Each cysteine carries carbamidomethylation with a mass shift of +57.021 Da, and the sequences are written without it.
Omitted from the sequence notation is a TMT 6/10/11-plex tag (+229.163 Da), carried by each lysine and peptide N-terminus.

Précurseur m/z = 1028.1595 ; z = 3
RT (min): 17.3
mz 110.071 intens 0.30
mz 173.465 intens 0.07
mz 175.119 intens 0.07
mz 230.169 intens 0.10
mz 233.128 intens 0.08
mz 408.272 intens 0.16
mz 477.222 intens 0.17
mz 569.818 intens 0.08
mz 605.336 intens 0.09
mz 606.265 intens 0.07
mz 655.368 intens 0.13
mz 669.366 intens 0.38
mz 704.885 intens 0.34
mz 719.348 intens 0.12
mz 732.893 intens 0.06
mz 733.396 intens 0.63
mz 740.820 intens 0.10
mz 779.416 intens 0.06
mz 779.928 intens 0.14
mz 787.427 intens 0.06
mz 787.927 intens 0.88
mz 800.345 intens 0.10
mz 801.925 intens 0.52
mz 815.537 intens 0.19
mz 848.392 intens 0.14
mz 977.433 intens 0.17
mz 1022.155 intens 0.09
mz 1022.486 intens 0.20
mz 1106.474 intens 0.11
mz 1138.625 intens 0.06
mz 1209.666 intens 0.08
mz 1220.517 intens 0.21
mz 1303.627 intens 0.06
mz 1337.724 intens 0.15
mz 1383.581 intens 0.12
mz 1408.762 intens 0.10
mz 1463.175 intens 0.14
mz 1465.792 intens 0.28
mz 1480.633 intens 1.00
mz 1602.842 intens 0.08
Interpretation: LKDYCAQAGHPYNEEELEACAR
Posterior probability: 0.99
Mods: only the fixed ones | Formula: C126[13C]8H206N34[15N]2O43S2 | Monoisotopic mass: 3081.4690 Da | Mass error: -4.0 ppm | Explained intensity: 80% | Bond coverage: 16 of 21 | Order not shown by the fragments: L1-D3, Y4-C5, A19-A21
Fragment assignments:
| m/z | ion |
|---|---|
| 1480.633 | y12 |
| 733.396 | b9²⁺ |
| 801.925 | b10²⁺ |
| 669.366 | b7²⁺ |
| 704.885 | b8²⁺ |
| 110.071 | imm. H |
| 1465.792 | b9 |
| 1220.517 | y10 |
| 1022.486 | prec-NH3³⁺ |
| 815.537 | b3 |
| 477.222 | y4 |
| 977.433 | y8 |
| 408.272 | b3²⁺ |
| 1337.724 | b7 |
| 848.392 | y7 |
| 719.348 | y6 |
| 1383.581 | y11 |
| 1106.474 | y9 |
| 800.345 | y13-H2O²⁺ |
| 230.169 | intact tag |
| 740.820 | y12²⁺ |
| 1408.762 | b8 |
| 605.336 | b6²⁺ |
| 1022.155 | prec-H2O³⁺ |
| 1209.666 | b6 |
| 569.818 | b5²⁺ |
| 1602.842 | b10 |
| 606.265 | y5 |
| 175.119 | y1 |
| 1303.627 | b18²⁺ |
| 1138.625 | b5 |

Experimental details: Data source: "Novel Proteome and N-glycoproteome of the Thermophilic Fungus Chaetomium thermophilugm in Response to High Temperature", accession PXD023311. Sample origin: Thermochaetoides thermophila. Sample conditions: strain: CGMCC 3.17990; material: mycelium; medium: CCM medium; time: 3 days growth; temperature: 30, 50 and 55 °C mixed in one TMT set; fraction: 8. Proteolysis: trypsin. Setup: Q Exactive Plus, HCD.